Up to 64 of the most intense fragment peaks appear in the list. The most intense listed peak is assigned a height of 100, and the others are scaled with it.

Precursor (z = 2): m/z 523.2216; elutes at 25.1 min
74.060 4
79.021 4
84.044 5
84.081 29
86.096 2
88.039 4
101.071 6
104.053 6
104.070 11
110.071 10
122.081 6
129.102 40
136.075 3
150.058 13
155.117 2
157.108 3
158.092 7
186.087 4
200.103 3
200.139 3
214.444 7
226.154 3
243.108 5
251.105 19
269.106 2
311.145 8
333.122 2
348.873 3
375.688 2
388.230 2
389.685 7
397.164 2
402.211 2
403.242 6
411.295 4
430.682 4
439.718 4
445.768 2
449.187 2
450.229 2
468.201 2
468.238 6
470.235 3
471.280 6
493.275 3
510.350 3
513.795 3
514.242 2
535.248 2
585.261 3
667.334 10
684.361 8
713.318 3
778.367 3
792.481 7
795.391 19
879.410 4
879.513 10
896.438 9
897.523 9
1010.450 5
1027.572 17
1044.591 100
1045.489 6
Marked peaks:
ion	m/z
y2	243.108
y4	470.235
y5	585.261
y6	713.318
y7++	430.682
b2	186.087
b3	333.122
a2	158.092
imm Q-NH3	84.044
imm D	88.039
imm Q	101.071
imm M	104.053
imm H	110.071
Shortlist:
#1 NAM[Oxidation]QDVQSH | 90%
Theoretical neutral mass: 1044.4295 Da | Precursor mass error: -0.8 ppm | Explained intensity: 12% | Cleavages seen: 5 of 8 | Taxon: Homo sapiens | Precursor neutral mass: 1044.429 Da | Stretches of unproven order: N1-A2, V6-Q7, S8-H9

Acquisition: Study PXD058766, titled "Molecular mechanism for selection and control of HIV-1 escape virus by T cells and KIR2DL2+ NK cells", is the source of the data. Organisms in this study: Homo sapiens and Human immunodeficiency virus 1. Experimental condition: strain: CD4.221-C*12:02; material: B lymphoblastoid cells; treatment: HIV-1 NL4-3 infection; genotype: virus wild type; time: 3 days post infection; extract: HLA class I peptides (W6/32 immunoprecipitation); fraction: even fraction pool. The peptides were not produced by a protease digestion step. The data come from Q Exactive HF.